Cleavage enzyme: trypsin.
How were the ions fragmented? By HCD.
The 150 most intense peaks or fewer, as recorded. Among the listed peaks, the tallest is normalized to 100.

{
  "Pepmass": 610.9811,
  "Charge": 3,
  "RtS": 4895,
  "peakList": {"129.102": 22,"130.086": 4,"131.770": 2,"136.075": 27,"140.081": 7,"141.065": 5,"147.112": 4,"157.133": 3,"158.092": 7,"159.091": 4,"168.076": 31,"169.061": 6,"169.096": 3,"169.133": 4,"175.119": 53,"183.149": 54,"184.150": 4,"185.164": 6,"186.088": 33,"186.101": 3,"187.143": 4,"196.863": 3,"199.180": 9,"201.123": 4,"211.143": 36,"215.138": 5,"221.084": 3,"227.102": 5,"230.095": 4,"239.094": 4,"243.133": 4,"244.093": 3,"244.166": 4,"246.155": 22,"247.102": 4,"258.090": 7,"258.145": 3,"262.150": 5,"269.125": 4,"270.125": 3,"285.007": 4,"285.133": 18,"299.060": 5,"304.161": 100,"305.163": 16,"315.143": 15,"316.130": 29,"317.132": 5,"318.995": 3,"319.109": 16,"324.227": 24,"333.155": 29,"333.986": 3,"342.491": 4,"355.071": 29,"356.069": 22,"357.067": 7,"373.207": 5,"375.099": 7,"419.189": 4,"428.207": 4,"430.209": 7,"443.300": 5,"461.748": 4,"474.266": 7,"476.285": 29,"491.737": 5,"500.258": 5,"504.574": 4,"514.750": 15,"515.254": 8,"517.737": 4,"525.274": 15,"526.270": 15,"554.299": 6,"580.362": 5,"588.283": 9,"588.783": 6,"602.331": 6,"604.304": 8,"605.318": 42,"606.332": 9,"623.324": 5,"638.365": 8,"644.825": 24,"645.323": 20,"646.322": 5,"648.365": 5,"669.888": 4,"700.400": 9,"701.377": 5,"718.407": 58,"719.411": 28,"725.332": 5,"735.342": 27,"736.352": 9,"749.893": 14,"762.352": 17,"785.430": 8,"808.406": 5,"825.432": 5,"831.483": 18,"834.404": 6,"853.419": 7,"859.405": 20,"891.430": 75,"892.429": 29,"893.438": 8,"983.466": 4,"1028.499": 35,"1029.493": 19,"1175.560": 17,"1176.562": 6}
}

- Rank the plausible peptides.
  QGFPIIFHGVMGKDER [very high, 99%]

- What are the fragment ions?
  158.092 a2, 168.076 b2-H2O, 169.061 b2-NH3, 175.119 y1, 183.149 int(PI-CO), 184.150 int(PI-CO) isotope, 186.088 b2, 211.143 int(PI), 285.133 int(FH), 304.161 y2, 305.163 y2 isotope, 315.143 b3-H2O, 316.130 b3-NH3, 317.132 b3-NH3 isotope, 324.227 int(PII), 333.155 b3, 419.189 y3, 430.209 b4, 461.748 b8-H2O++, 514.750 y9++, 515.254 y9++ isotope, 526.270 b5-NH3, 588.283 y10++, 588.783 y10++ isotope, 604.304 y5, 605.318 b11-H2O++, 638.365 b6-H2O, 644.825 y11++, 645.323 y11++ isotope, 735.342 y6, 749.893 y13++, 785.430 b7-H2O, 834.404 y7, 891.430 y8, 892.429 y8 isotope, 893.438 y8 2nd isotope, 1028.499 y9, 1175.560 y10, 1176.562 y10 isotope

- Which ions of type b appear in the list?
  b2, b3 and b4.

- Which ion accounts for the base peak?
  m/z 304.161: y2, the last 2 residues (ER), charge 1+.

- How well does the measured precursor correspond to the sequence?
  Computed m/z 610.9822, giving -1.7 ppm error.